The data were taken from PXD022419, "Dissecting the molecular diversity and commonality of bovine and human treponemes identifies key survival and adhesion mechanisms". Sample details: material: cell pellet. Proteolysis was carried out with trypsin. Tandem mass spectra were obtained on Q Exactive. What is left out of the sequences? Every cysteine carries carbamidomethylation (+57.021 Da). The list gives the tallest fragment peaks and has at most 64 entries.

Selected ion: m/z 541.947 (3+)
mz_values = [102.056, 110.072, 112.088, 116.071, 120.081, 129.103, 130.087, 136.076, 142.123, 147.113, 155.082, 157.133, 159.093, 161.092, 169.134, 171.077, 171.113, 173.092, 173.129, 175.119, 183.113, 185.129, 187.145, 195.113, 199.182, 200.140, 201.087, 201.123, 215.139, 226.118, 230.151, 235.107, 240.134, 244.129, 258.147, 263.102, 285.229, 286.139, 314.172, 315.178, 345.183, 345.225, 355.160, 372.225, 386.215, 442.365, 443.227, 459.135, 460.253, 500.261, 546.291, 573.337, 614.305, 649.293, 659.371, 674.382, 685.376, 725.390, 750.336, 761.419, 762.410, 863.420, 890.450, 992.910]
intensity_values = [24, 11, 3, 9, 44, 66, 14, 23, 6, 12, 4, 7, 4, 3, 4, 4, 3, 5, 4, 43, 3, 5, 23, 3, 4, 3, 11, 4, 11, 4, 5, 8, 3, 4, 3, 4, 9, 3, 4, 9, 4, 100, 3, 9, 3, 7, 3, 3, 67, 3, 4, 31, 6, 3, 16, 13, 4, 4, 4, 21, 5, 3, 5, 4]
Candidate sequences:
- ITKDFEESTIDGIR: secure
Mods: none | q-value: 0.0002 | Protein match: Uncharacterized protein (TPHV1_10076, A0A0B7GPN0) | Protein positions: 52-65
Assignments:
  175.119 y1
  345.225 y3
  460.253 y4
  573.337 y5
  674.382 y6
  761.419 y7
  215.139 b2
  863.420 b7
  443.227 y4-NH3
  187.145 a2
  171.113 internal GI
  230.151 internal TK
  235.107 internal DF-CO
  244.129 internal KD
  263.102 internal DF
  286.139 internal IDG
  102.056 imm E
  112.088 imm R-NH3
  120.081 imm F